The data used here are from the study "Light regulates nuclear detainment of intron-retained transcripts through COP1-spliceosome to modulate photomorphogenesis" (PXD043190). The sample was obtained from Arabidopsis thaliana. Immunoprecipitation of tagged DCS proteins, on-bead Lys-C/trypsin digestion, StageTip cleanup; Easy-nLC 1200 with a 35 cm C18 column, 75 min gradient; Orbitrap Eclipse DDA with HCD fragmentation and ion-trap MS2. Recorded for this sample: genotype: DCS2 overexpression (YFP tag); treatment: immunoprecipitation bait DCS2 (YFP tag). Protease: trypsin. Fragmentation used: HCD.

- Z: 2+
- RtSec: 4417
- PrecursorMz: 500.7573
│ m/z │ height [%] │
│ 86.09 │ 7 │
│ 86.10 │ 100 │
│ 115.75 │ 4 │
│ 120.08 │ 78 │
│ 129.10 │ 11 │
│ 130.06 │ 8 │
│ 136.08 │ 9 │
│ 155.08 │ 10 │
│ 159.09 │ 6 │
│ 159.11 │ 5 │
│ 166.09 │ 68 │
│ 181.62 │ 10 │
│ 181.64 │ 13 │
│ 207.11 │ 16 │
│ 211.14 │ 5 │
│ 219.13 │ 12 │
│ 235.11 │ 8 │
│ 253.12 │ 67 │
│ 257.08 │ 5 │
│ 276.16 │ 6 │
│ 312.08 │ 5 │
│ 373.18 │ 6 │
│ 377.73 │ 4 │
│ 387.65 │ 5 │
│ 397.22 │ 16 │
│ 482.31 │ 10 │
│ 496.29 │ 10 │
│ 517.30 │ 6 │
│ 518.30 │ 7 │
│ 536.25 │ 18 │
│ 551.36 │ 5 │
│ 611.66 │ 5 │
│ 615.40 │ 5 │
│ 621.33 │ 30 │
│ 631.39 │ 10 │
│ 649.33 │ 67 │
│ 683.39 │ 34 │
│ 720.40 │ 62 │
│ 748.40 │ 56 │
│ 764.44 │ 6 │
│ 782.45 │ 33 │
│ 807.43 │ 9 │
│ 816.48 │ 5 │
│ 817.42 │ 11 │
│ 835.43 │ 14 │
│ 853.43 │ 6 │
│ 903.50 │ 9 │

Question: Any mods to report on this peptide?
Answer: No, there is none to report.

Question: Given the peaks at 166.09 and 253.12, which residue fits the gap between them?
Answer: Gap: 87.03 | Match: serine (S) | Residue mass: 87.03

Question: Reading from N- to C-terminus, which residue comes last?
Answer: Residue: phenylalanine (F).

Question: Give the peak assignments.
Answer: 166.09 = y_1 | 253.12 = y_2 | 373.18 = b_3 | 536.25 = b_4 | 649.33 = b_5 | 748.40 = b_6 | 835.43 = b_7 | 235.11 = y_2-H2O | 817.42 = b_7-H2O | 621.33 = a_5 | 720.40 = a_6 | 807.43 = a_7 | 86.10 = imm. L/I | 120.08 = imm. F | 136.08 = imm. Y

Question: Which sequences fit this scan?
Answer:
1. TRDYLVSF	high

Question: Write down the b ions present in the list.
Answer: b3, b4, b5, b6 and b7.

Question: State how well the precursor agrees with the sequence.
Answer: Error -2.5 ppm vs. calculated m/z 500.7585.